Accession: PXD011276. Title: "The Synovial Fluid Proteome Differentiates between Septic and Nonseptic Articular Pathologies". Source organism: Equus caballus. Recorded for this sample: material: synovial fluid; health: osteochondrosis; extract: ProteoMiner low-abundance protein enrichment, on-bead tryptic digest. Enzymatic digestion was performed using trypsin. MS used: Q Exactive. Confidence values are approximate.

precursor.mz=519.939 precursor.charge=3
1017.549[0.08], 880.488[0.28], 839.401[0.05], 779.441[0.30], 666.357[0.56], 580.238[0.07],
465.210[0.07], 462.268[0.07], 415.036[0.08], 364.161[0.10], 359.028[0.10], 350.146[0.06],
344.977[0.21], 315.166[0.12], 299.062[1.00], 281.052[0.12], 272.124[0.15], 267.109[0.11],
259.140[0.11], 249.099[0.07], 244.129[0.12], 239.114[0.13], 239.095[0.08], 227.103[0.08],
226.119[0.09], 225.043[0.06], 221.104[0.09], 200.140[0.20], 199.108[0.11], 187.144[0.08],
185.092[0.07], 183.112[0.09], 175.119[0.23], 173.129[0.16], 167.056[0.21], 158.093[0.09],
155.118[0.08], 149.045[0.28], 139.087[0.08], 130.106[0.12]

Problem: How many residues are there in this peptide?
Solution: It contains 14 residues.

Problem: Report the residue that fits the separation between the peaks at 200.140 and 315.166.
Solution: The distance between the peaks is 115.026, which fits the residue mass of aspartate (D), 115.027.

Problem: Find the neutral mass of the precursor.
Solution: The calculation (m/z − 1.00728) × 3 returns 1556.795 Da.

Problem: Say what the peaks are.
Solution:
175.12,y1 +R
462.27,y4 +SVT
666.36,y6 +FG
779.44,y7 +L
880.49,y8 +T
1017.55,y9 +H
200.14,b2 +AK
315.17,b3 +D
158.09,y1-NH3
259.14,y2-NH3
183.11,b2-NH3
226.12,int GSV-H2O
244.13,int GSV
364.16,int PEH
465.21,int PEHT

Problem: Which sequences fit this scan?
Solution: AKDPEHTLFGSVTR [firm, 99%]

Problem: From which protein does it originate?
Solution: Complement C1s subcomponent (C1S, A0A9L0SXE9), residues 391 to 404.

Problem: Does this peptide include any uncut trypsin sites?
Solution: 1, located after K2.